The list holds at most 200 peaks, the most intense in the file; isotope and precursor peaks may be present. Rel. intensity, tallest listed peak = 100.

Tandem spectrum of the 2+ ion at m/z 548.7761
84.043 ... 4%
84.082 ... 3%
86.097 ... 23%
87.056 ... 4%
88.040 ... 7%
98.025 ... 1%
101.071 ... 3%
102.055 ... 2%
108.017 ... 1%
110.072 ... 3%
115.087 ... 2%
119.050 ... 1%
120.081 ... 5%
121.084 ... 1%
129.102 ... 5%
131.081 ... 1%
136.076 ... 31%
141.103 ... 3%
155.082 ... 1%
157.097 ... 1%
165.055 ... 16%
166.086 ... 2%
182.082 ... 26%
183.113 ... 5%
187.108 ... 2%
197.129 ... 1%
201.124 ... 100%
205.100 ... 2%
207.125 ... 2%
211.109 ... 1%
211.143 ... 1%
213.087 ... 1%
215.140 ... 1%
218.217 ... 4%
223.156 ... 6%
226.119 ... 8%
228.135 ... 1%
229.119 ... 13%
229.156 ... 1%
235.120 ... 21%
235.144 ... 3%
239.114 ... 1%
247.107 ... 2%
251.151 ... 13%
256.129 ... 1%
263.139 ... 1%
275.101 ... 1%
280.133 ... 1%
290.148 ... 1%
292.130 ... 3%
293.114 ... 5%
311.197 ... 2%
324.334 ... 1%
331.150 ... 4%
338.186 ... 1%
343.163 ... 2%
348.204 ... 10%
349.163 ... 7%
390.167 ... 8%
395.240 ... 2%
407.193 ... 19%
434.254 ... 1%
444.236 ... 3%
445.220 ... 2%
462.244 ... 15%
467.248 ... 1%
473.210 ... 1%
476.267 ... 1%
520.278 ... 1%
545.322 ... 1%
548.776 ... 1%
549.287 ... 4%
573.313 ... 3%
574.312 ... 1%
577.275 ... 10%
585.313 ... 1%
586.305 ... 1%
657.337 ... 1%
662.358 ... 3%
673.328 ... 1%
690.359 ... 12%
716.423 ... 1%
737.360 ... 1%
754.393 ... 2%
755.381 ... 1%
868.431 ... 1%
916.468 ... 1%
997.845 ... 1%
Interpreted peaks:
84.04 → immonium Q-NH3
86.10 → immonium L/I
87.06 → immonium N
88.04 → a1
101.07 → immonium Q
110.07 → immonium H
136.08 → immonium Y
182.08 → y1
201.12 → a2
207.13 → internal PH-CO
211.11 → b2-H2O
211.14 → internal IP
223.16 → internal HI-CO
226.12 → internal PQ
228.14 → internal IN
229.12 → b2
235.12 → internal PH
251.15 → internal HI
280.13 → b5-H2O^2+
292.13 → y2-H2O
293.11 → y2-NH3
343.16 → b3
348.20 → internal PHI
349.16 → internal NPH
390.17 → y3-NH3
407.19 → y3
520.28 → y4
548.78 → prec^2+
573.31 → internal PHIPQ
574.31 → internal PHIPQ isotope
577.28 → b5
657.34 → y5
673.33 → b6-NH3
690.36 → b6
737.36 → y6-NH3
754.39 → y6
868.43 → y7
Potential peptides:
- DINPHIPQY [very strong]
Modified residues: none
Elemental formula: C50H73N13O15
Calculated mass: 1095.5349 Da
Mass error: +2.5 ppm
Share of listed intensity explained: 76%
Cleavages seen: 6 of 8
Organism: Homo sapiens
Precursor neutral mass: 1095.538 Da

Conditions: Origin (species): Homo sapiens. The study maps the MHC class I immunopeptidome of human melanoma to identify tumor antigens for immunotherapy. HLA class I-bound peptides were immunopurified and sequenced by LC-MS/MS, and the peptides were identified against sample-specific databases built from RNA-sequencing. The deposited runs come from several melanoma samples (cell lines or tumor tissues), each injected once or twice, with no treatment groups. Experimental condition: extract: MHC class I immunoprecipitated peptides. The spectra come from peptides that were not subjected to protease digestion. Instrument: orbitrap.